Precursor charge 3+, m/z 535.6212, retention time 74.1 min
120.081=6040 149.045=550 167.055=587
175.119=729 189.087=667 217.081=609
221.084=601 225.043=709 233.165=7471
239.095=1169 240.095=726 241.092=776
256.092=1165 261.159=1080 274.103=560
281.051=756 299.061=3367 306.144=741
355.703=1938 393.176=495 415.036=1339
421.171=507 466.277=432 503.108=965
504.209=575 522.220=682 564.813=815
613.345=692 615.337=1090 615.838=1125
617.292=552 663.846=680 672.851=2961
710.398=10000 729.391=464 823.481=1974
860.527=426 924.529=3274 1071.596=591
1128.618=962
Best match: FIDTGFTLPFYKR
How sure: 99%
Competing matches: n/a
Mods: none; Precursor mass error: +1.2 ppm; Matched intensity: 77%; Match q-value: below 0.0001; From protein: NEDD4-like E3 ubiquitin-protein ligase WWP2 (WWP2, O00308); Species: Homo sapiens; Measured neutral mass: 1603.842 Da; Order not shown by the fragments: Y11-K12
Ions assigned:
* 120.081 = F immonium
* 175.119 = y1
* 189.087 = DT-CO internal
* 217.081 = DT internal
* 233.165 = a2
* 256.092 = DTG-H2O internal
* 261.159 = b2
* 274.103 = DTG internal
* 306.144 = TGF internal
* 355.703 = y5²⁺
* 421.171 = DTGF internal
* 466.277 = y3
* 564.813 = y9²⁺
* 613.345 = y4
* 615.337 = y10²⁺
* 615.838 = y10²⁺ isotope
* 663.846 = y11-H2O²⁺
* 672.851 = y11²⁺
* 710.398 = y5
* 729.391 = y12²⁺
* 823.481 = y6
* 924.529 = y7
* 1071.596 = y8
* 1128.618 = y9

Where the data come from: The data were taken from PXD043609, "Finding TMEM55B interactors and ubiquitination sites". organism=Homo sapiens. Conditions of this sample: strain: U2OS; material: cells; genotype: overexpression of TMEM55B-GFP; extract: GFP immunoprecipitation, gel bands. Proteins were proteolysed with trypsin. Mass spectrometer: Orbitrap Fusion Lumos. Fragmentation method: HCD.